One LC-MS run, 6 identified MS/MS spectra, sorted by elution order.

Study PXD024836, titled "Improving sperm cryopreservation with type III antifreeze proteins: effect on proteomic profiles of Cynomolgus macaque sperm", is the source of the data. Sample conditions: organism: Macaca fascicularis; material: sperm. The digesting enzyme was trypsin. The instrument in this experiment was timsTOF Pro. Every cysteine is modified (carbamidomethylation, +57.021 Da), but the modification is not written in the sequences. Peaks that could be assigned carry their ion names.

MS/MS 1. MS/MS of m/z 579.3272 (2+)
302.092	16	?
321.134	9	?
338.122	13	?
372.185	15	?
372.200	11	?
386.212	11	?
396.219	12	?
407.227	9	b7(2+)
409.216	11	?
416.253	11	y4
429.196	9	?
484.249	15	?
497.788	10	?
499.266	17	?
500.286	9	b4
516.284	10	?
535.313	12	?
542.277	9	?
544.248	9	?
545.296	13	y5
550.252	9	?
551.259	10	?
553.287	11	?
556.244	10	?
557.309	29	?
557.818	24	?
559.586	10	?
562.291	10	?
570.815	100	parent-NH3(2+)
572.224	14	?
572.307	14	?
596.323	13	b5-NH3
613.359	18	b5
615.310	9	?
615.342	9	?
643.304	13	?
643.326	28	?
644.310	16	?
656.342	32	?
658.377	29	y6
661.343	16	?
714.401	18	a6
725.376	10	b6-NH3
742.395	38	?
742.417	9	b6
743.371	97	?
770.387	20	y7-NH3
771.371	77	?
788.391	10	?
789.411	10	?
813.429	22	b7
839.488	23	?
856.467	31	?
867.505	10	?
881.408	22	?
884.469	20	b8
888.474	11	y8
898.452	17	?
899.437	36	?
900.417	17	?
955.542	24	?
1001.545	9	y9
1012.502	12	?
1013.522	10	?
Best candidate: RLTELEAAVR
How sure: confident
Molecular formula: C49H88N16O16
Intensity explained: 27%
Bond coverage: 7 of 9

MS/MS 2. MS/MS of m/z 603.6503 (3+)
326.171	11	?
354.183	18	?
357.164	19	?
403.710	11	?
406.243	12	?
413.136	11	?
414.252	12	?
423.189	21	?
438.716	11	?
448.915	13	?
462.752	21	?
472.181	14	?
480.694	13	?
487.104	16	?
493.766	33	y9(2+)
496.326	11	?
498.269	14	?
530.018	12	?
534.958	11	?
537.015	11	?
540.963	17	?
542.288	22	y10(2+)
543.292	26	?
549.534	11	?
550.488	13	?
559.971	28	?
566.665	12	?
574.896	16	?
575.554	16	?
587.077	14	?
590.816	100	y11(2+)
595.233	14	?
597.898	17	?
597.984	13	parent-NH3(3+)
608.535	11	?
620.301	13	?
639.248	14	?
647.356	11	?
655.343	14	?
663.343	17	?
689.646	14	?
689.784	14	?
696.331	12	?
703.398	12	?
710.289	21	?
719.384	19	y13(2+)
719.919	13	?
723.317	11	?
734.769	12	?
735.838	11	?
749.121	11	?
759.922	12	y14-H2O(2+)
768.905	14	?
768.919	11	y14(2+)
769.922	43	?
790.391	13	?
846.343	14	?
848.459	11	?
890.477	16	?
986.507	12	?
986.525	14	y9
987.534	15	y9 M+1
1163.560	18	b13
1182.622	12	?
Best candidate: GGGTVEKPPPGEGVTLWK
How sure: fairly confident
Molecular formula: C82H129N21O25
Intensity explained: 24%
Bond coverage: 6 of 17

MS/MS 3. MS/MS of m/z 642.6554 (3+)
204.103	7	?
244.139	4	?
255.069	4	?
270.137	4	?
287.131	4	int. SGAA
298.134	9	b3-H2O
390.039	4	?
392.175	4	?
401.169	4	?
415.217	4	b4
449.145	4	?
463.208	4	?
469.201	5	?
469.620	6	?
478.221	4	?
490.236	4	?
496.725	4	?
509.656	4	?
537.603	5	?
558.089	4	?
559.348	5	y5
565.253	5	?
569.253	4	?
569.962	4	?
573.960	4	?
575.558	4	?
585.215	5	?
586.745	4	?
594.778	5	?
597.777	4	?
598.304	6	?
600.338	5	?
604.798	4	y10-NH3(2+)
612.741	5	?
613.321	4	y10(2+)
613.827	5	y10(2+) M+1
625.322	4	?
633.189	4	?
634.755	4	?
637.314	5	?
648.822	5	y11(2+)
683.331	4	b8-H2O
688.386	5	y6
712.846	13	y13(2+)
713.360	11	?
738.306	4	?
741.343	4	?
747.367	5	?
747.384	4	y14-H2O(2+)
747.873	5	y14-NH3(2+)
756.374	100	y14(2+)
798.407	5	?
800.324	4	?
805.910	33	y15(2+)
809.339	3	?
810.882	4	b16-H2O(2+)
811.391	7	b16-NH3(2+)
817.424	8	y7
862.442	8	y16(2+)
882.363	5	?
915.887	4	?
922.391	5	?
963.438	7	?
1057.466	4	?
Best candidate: DSLVSGAAHRDEELSALR
How sure: fairly confident
Molecular formula: C79H132N26O30
Intensity explained: 53%
Bond coverage: 9 of 17

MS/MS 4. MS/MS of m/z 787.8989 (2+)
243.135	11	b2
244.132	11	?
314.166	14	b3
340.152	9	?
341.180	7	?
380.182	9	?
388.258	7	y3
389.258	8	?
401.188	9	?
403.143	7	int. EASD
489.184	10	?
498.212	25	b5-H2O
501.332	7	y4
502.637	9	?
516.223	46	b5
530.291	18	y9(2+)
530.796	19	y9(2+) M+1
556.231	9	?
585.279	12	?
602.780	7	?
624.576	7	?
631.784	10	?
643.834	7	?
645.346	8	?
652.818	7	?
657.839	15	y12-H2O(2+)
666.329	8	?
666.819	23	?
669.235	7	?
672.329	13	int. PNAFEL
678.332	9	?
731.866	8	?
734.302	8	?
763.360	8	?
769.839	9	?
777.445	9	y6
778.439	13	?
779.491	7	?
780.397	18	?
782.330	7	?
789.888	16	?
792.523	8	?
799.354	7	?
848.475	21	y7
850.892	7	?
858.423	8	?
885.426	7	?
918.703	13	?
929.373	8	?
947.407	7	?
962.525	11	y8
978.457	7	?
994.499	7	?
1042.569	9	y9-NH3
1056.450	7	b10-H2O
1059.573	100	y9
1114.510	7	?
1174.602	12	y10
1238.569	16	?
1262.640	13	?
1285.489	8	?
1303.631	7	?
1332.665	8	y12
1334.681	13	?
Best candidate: LEASDPNAFELIQK
How sure: confident
Molecular formula: C70H111N17O24
Intensity explained: 46%
Bond coverage: 9 of 13

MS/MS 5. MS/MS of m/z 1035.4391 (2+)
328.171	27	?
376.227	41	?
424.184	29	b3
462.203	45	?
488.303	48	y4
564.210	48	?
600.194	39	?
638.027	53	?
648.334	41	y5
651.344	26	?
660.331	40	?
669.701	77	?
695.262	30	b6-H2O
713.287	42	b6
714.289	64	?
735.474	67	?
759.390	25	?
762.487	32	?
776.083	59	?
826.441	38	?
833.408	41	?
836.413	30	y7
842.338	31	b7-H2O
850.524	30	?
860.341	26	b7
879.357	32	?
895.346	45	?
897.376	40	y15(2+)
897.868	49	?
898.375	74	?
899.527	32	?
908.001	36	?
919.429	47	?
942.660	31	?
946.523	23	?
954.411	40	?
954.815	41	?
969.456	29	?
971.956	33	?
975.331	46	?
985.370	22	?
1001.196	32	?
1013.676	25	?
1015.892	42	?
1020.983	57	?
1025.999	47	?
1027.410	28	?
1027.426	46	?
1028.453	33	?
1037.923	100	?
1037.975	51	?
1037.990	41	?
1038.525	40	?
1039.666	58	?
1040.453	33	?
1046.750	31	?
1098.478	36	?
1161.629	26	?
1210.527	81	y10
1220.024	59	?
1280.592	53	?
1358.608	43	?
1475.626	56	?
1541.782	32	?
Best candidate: YLM[+15.9949]SSDFNEMSTCIIDK
How sure: fairly confident
Molecular formula: C87H136N20O32S3
Intensity explained: 15%
Bond coverage: 7 of 16

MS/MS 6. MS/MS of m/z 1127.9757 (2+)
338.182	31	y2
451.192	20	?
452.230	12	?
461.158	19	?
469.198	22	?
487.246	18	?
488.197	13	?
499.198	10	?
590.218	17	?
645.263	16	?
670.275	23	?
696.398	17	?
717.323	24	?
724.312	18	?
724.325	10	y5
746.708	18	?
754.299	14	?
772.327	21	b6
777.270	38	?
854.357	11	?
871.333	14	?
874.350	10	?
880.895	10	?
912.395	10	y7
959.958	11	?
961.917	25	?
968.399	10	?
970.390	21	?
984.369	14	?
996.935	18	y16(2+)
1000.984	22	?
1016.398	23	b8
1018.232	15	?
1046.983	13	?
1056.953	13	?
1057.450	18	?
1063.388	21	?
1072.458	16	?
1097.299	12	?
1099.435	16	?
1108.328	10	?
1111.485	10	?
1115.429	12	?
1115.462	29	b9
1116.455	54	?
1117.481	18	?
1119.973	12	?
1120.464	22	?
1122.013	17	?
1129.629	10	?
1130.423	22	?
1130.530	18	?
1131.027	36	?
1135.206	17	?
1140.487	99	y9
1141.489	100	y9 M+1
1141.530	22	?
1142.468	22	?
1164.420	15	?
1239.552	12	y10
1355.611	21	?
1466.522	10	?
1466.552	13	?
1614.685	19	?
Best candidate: FDAYFQEDVPMSTEEQYR
How sure: fairly confident
Molecular formula: C100H139N23O35S
Intensity explained: 27%
Bond coverage: 7 of 17